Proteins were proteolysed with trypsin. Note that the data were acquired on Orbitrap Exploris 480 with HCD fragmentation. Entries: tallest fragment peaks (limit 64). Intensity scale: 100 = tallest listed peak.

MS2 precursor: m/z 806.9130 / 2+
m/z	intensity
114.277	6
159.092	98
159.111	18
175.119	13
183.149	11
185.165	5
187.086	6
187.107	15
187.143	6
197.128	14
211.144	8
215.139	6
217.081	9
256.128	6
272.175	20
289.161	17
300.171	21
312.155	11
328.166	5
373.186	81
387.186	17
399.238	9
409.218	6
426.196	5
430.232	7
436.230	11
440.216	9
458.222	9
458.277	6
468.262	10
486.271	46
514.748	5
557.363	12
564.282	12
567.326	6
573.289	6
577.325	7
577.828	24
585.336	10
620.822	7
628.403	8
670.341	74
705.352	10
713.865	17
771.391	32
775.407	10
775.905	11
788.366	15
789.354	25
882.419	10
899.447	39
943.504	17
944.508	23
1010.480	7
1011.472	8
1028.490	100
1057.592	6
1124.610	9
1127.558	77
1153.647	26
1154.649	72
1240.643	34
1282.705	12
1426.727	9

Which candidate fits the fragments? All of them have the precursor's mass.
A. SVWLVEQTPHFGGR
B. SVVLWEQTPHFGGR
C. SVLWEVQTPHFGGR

A = SVWLVEQTPHFGGR.

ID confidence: 0.99
Peaks accounted for:
1028.490 y9
159.092 imm W
373.186 b3
1127.558 y10
670.341 y6
486.271 b4
899.447 y8
1240.643 y11
771.391 y7
300.171 internal WL
272.175 internal WL-CO
159.111 a2
713.865 y12²⁺
289.161 y3
187.107 b2
175.119 y1
564.282 y10²⁺
436.230 y4
468.262 b4-H2O
882.419 y8-NH3
585.336 b5
705.352 y12-NH3²⁺
458.222 internal VEQT
399.238 internal VWL
1426.727 y12
1011.472 y9-NH3
620.822 y11²⁺
1010.480 y9-H2O
567.326 b5-H2O
458.277 a4
573.289 y5
514.748 y9²⁺